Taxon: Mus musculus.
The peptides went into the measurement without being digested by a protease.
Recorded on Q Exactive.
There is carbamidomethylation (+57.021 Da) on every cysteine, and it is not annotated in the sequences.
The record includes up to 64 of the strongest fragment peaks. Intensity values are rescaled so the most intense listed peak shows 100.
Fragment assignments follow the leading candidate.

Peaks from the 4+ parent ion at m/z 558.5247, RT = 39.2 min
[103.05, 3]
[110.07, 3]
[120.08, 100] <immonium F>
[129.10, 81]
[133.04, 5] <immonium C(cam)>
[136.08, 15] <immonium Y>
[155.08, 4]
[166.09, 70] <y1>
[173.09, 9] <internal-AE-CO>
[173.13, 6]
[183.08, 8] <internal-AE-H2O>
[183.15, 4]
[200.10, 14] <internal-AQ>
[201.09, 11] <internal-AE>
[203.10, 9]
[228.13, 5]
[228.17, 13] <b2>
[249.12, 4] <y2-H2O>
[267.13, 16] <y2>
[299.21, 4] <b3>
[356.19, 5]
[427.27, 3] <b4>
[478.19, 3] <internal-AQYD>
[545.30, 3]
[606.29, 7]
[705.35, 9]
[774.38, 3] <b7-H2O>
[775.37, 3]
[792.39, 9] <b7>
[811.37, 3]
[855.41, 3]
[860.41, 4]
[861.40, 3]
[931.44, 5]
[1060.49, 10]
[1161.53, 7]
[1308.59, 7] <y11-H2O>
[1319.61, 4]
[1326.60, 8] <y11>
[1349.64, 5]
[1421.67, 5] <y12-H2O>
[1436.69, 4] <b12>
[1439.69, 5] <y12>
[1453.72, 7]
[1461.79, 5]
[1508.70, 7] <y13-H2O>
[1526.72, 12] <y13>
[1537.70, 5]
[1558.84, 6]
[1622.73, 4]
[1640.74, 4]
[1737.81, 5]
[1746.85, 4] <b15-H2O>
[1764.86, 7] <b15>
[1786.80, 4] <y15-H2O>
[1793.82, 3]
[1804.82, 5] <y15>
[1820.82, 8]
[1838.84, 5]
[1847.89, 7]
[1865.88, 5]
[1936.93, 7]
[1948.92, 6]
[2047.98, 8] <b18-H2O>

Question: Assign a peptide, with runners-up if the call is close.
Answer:
- VKAQYDSICQRSKAEAETF: 99%

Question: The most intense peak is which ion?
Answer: You are looking at immonium F at m/z 120.08, which corresponds to the immonium ion of phenylalanine.

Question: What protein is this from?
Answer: Keratin, type II cytoskeletal 1 (Krt1, P04104), residues 362 to 380.